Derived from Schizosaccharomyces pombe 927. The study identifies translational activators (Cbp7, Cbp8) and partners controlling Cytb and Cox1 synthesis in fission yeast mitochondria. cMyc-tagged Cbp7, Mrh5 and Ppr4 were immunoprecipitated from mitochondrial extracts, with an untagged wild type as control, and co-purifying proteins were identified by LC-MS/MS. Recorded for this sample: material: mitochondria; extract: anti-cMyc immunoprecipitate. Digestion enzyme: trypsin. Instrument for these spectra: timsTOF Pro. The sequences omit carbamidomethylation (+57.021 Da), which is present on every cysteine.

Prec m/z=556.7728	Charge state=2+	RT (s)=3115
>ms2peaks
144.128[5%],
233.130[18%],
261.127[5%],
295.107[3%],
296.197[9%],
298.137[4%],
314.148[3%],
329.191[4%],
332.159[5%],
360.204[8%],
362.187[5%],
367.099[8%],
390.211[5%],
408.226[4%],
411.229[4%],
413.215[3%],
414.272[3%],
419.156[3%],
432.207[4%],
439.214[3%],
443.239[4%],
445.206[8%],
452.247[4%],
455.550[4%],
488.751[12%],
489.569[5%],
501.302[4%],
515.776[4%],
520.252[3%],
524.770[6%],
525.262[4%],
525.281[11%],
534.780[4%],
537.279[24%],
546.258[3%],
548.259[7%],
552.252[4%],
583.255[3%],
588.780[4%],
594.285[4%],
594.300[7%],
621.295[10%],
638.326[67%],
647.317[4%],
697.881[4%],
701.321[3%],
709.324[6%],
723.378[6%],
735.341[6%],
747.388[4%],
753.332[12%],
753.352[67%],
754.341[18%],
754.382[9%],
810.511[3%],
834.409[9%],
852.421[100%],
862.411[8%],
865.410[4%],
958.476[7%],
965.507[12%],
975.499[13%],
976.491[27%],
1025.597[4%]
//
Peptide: M(+15.99)IVDTFTNR (0.99)
Elemental formula: C47H77N13O16S | Calculated monoisotopic mass: 1111.5332 Da | Backbone bonds with an ion: 6 of 8 | Source protein: Signal peptidase complex subunit 3 (spc3, Q10259) | Protein positions: 1-9 | Precursor neutral mass: 1111.531 Da
Marked peaks:
mz,ion
233.130,a(2)
261.127,b(2)
296.197,b(3)-CH4SO
390.211,y(3)
520.252,y(4)-NH3
537.279,y(4)
548.259,p-NH3++
621.295,y(5)-NH3
638.326,y(5)
735.341,y(6)-H2O
753.352,y(6)
834.409,y(7)-H2O
852.421,y(7)
965.507,y(8)